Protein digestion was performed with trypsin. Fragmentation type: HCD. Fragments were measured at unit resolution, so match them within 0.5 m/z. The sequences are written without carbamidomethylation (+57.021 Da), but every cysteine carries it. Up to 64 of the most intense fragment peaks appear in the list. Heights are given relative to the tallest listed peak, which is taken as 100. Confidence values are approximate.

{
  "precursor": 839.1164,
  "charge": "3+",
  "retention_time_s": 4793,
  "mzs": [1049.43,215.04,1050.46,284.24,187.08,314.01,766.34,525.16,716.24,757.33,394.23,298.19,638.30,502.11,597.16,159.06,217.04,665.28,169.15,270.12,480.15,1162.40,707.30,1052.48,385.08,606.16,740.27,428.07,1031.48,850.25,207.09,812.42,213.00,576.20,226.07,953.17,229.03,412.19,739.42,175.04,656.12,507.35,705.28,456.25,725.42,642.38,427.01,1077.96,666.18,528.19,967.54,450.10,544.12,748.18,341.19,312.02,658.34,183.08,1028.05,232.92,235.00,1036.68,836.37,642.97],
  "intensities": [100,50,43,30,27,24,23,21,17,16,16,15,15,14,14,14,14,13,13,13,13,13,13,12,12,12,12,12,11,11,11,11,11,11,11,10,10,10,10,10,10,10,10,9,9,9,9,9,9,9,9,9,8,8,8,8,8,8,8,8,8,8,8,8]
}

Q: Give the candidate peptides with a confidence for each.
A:
- DVVLTQTPLSLSVIPGETASISCK [99%]

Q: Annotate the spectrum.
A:
y10: 1049.43
b2: 215.04
y10 13C: 1050.46
a2: 187.08
y7: 766.34
y10^2+: 525.16
b7: 757.33
y3: 394.23
b6-H2O: 638.30
y6: 665.28
y11: 1162.40
b21-H2O^2+: 1052.48
y5-H2O: 576.20
y4: 507.35
b5: 528.19
b9: 967.54
b8-H2O: 836.37

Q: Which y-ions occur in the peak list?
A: y3, y4, y6, y7, y10 and y11.

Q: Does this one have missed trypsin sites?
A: None were missed.

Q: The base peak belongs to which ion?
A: m/z 1049.43 corresponds to y10, i.e. the last 10 residues (PGETASISCK), charge 1+.